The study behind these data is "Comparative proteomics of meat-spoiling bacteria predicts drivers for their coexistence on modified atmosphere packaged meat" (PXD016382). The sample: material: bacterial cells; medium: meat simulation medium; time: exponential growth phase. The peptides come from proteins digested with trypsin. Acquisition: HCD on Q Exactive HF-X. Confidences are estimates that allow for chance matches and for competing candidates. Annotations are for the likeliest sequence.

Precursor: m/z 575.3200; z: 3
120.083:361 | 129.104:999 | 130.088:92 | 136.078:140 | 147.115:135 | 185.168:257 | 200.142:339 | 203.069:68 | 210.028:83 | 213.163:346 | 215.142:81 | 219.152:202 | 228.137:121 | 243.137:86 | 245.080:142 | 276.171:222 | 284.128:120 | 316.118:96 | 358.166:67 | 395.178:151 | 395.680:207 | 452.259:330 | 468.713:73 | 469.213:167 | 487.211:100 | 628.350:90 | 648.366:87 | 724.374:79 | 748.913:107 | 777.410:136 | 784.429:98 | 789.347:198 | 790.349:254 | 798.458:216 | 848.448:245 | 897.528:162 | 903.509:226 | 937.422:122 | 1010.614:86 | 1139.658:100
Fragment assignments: 129.104 a1 | 130.088 y1-NH3 | 147.115 y1 | 200.142 a2 | 228.137 b2 | 316.118 int. ADE | 358.166 int. DEI | 487.211 int. DEIE | 628.350 y5 | 748.913 y13++ | 784.429 y14++ | 798.458 y7 | 897.528 y8 | 1010.614 y9 | 1139.658 y10
Best match: [Carbamidomethyl]-VADEIEIVGIHDTKK, probability 80%
Neutral mass: 1722.938 Da